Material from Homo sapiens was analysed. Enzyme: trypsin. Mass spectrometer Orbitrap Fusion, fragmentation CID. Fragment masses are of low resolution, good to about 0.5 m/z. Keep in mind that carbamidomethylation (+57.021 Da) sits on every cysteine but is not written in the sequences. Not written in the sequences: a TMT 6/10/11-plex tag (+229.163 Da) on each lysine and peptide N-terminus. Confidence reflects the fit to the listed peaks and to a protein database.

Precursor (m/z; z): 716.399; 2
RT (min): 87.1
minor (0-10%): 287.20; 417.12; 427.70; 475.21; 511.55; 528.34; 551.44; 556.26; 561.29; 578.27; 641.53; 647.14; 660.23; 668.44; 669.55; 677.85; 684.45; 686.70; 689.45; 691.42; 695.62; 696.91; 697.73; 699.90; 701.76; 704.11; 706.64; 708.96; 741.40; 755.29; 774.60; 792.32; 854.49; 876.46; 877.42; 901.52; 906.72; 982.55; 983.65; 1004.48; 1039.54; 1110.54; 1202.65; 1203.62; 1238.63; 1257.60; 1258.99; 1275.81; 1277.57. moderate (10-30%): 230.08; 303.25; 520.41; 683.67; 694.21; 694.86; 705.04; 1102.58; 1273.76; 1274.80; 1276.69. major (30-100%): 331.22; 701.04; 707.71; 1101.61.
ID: TPQGQLQGAFR
Confidence in the match: 0.99
Chemical formula: C60[13C]4H103N18[15N]O18; Calculated mass: 1430.7833 Da; Bond coverage: 9 of 10; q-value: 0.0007; From protein: 3'-5' exoribonuclease HELZ2 (HELZ2, Q9BYK8)
Peak annotations:
578.27 → y5
691.42 → y6
876.46 → y8
1004.48 → y9
1101.61 → y10
551.44 → y10++
331.22 → b1
556.26 → b3
741.40 → b5
854.49 → b6
982.55 → b7
1039.54 → b8
1110.54 → b9
1257.60 → b10
561.29 → y5-NH3
303.25 → a1
528.34 → a3
707.71 → p-H2O++
877.42 → y8 isotope
1102.58 → y10 isotope